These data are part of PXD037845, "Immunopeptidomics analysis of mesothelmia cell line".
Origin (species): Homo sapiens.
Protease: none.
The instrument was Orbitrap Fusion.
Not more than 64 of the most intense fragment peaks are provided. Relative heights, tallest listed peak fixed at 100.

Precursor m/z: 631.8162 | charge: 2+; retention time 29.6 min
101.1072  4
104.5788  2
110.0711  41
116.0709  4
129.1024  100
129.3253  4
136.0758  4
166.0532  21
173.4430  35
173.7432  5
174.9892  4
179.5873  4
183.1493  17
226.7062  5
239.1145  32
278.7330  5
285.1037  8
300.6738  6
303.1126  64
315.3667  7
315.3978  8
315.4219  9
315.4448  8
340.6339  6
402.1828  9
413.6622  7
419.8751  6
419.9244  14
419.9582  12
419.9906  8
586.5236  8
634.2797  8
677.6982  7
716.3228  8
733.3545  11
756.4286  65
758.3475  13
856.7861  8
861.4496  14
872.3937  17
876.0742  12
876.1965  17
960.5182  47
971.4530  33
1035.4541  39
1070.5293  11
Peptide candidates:
  KVYNENLVHM[Oxidation] | 0.99
Chemical formula: C55H87N15O17S; Intensity explained: 46%; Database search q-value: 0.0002; Measured neutral mass: 1261.618 Da; Stretches of unproven order: K1-V2, E5-L7
Fragment annotation:
166.0532	y1
303.1126	y2
402.1828	y3
758.3475	y6
872.3937	y7
1035.4541	y8
861.4496	b7
960.5182	b8
239.1145	y2-CH4SO
285.1037	y2-H2O
971.4530	y8-CH4SO
1070.5293	y9-CH4SO
101.1072	a1
110.0711	imm. H
136.0758	imm. Y